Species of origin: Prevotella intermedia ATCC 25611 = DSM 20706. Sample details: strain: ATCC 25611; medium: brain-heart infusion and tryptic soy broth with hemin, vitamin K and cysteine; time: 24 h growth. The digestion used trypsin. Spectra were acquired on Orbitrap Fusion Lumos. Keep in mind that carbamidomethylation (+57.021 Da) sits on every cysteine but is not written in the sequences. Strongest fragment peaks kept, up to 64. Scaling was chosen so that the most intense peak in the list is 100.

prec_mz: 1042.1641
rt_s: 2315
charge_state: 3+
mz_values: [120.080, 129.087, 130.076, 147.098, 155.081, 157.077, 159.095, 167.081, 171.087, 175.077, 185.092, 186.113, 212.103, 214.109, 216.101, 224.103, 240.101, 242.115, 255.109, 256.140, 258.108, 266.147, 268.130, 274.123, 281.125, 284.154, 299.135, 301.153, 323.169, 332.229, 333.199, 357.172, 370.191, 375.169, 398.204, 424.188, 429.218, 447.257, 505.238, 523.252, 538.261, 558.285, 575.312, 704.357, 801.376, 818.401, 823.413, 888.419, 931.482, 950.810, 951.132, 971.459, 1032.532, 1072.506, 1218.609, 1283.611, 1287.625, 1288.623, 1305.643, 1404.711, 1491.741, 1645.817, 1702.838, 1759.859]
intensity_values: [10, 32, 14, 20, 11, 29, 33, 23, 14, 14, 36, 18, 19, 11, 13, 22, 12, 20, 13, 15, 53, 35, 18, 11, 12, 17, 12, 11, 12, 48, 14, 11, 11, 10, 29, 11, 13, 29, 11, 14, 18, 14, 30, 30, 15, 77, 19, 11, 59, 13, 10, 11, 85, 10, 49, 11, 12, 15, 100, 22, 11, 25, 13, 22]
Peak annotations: -
Interpretation: unknown
Neutral mass: 3123.470 Da